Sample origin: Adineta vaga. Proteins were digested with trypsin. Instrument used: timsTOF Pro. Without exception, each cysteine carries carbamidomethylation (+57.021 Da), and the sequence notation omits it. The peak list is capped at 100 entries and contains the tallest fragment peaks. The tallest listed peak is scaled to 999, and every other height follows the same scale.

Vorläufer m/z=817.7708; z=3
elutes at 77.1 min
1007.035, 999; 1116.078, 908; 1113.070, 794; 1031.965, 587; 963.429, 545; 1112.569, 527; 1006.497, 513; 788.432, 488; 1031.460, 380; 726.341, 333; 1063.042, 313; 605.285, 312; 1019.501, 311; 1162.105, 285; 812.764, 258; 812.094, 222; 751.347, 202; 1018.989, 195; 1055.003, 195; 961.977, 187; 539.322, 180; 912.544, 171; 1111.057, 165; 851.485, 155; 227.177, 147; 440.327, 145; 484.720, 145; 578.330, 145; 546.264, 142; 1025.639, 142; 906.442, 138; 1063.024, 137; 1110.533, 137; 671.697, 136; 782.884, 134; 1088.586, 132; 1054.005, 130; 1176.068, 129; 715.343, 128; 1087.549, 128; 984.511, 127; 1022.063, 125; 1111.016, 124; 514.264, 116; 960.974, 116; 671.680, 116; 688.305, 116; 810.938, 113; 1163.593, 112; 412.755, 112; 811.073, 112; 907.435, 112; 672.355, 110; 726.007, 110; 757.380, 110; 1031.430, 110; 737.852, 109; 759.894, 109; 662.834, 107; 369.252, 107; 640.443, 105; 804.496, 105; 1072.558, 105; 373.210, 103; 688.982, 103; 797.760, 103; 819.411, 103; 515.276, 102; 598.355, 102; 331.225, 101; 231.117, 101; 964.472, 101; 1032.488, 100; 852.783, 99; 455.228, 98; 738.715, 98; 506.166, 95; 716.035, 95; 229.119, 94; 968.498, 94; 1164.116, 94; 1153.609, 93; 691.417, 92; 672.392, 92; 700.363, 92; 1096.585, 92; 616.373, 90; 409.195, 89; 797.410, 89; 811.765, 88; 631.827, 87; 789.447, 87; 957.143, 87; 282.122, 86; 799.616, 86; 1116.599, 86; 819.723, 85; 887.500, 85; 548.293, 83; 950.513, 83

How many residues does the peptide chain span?
Number of residues: 22.

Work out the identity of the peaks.
409.195 [y3 +MMK]; 751.347 [y6 +VQD]; 963.429 [y8 +PD]; 546.264 [y9^2 +K]; 906.442 [y16^2]; 1006.497 [y18^2 +SL]; 1063.042 [y19^2 +L]; 1112.569 [y20^2 +V]; 1162.105 [y21^2 +V]; 440.327 [b4]; 640.443 [b6 +SL]; 912.544 [b9 +NSA]; 1025.639 [b10 +I]; 1022.063 [b19^2]; 1153.609 [y21-NH3^2]; 412.755 [b8-NH3^2]; 598.355 [b12-H2O^2]; 672.392 [b13-NH3^2]; 811.765 [p-H2O^3]; 812.094 [p-NH3^3]; 373.210 [internal-AIST]; 1113.070 [y20^2 iso1]

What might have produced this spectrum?
KVVLSLNSAISTFKPDVQDMMK
Estimated probability: 0.99

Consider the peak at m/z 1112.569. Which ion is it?
The peak at m/z 1112.569 belongs to y20^2, i.e. the last 20 residues (VLSLNSAISTFKPDVQDMMK), charge 2+.

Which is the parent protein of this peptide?
AAA+ ATPase domain-containing protein (EDS130_LOCUS8074, A0A813XL64, Adineta ricciae), residues 1103 to 1124 (not unique: other genes encoding it, 3).

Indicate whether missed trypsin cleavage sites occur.
1, located after K1.

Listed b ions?
b4, b6, b9, b10 and b19.